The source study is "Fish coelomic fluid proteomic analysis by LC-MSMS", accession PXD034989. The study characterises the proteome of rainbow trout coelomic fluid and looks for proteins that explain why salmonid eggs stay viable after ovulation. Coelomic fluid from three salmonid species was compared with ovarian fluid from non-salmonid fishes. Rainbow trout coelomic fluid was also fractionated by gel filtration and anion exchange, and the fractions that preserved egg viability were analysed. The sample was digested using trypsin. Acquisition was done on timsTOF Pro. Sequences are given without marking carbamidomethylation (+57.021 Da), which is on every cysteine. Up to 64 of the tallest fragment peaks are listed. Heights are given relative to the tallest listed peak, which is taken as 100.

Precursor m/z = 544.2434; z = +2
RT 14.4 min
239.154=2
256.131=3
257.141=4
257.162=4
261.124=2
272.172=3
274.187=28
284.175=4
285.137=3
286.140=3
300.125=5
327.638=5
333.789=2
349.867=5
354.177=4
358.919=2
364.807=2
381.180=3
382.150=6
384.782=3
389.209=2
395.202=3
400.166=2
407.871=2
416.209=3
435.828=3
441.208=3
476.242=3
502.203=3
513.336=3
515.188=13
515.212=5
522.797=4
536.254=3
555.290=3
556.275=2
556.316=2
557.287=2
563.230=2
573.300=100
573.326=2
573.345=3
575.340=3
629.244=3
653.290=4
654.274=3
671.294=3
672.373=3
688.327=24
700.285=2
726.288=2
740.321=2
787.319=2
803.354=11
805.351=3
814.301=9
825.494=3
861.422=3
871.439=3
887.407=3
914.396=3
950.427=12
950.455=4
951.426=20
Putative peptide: HFDDPSDVR
Estimated confidence: confident
Modified residues: none
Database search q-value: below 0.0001
Source protein: ADAM metallopeptidase with thrombospondin type 1 motif 20 (LOC116038403, A0A8C9XMY8)
Neutral mass: 1086.472 Da
What each peak is: 573.30 y(5) | 274.19 y(2) | 688.33 y(6) | 515.19 b(4) | 950.43 y(8) | 803.35 y(7) | 814.30 b(7) | 382.15 b(3)-18 | 257.14 a(2) | 257.16 y(2)-17 | 671.29 y(6)-17 | 555.29 y(5)-18 | 476.24 y(4) | 285.14 b(2) | 400.17 b(3) | 389.21 y(3) | 556.28 y(5)-17